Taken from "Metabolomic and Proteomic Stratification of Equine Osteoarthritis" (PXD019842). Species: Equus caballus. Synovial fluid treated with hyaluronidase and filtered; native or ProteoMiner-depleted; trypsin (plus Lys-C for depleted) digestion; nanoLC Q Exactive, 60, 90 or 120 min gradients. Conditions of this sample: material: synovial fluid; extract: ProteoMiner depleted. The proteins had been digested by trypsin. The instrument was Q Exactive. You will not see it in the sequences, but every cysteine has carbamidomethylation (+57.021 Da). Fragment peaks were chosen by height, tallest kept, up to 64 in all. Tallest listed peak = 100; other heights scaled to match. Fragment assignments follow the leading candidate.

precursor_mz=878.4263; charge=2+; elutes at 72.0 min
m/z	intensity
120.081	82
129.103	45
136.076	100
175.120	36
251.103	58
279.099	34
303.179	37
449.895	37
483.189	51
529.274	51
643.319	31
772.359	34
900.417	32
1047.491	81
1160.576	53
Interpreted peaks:
175.120: y1
303.179: y2
529.274: y4
643.319: y5
772.359: y6
900.417: y7
1047.491: y8
1160.576: y9
279.099: b2
483.189: b4
251.103: a2
120.081: imm(F)
136.076: imm(Y)
Potential peptides:
1. DYFGLLFQENPEQR, 99%
Modified residues: none
Calculated mass: 1754.8264 Da
Mass error: +6.6 ppm
Share of listed intensity explained: 89%
Protein: Protein 4.1 (EPB41L2, A0A3Q2LMX0)
Position in protein: 249-262
Species: Equus caballus
Observed mass: 1754.838 Da